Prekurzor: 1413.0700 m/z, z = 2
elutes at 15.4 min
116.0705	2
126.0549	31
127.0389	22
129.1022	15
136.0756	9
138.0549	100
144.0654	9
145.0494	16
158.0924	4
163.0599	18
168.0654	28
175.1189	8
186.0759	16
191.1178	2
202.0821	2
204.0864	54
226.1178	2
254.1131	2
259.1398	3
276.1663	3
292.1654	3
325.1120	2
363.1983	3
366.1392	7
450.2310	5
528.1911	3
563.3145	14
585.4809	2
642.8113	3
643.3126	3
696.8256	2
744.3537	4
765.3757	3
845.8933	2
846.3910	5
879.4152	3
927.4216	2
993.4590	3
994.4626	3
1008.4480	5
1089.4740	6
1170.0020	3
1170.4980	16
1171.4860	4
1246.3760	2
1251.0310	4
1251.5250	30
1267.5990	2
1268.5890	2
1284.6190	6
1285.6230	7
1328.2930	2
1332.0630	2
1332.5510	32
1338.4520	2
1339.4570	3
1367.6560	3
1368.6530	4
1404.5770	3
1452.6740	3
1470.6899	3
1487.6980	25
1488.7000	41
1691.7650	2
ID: YKN(HexNAc2Hex7)NSDISSTR
Confidence in the match: 90%
Next best: nothing close
Modifications: an N-glycan of composition HexNAc2Hex7 on N3; Calculated mass: 2824.1391 Da; Explained intensity: 59%; Backbone bonds with an ion: 8 of 10; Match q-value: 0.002; Protein match: Immunoglobulin heavy constant mu (IGHM, P01871); Neutral mass: 2824.125 Da
Labelled peaks:
  175.1189 y1+ +R
  276.1663 y2+ +T
  363.1983 y3+ +S
  450.2310 y4+ +S
  563.3145 y5+ +I
  765.3757 y7+ +SD
  879.4152 y8+ +N
  993.4590 y9+ +N
  292.1654 b2+ +YK
  158.0924 y1-NH3+
  259.1398 y2-NH3+
  138.0549 HexNAc fragment
  144.0654 HexNAc fragment
  168.0654 HexNAc-2H2O
  186.0759 HexNAc-H2O
  204.0864 HexNAc
  366.1392 HexHexNAc
  528.1911 Hex2HexNAc
  642.8113 Y0++
  744.3537 Y1++
  845.8933 Y2++
  1284.6190 Y0+
  1487.6980 Y1+
  202.0821 int(NS)
  136.0756 immonium Y
  643.3126 Y0++ M+1
  994.4626 y9+ M+1
  1285.6230 Y0+ M+1
  1488.7000 Y1+ M+1

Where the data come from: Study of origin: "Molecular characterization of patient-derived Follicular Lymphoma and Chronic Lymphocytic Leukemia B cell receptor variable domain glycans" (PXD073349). The sample derives from Homo sapiens. The study characterises N-glycans occupying variable domain glycosylation sites of B cell receptors from patient-derived follicular lymphoma tumours, with chronic lymphocytic leukemia B cell clones as comparators. Immunoglobulins (IgG and IgM BCRs) were separated on gels and bands were digested and analysed by glycopeptide LC-MS; molecular dynamics relates glycan processing to site accessibility. Gel bands reduced (DTT), alkylated (iodoacetamide), in-gel trypsin digestion, optionally followed by endo Glu-C; C18 nanoHPLC (50 cm) coupled to Orbitrap Exploris 480, DDA Top20 HCD with HexNAc oxonium (204.087) triggered stepped-energy MS2. Conditions of this sample: material: B cell receptor immunoglobulin (gel band); isotype: IgM. Digest: trypsin. Measured on Orbitrap Exploris 480.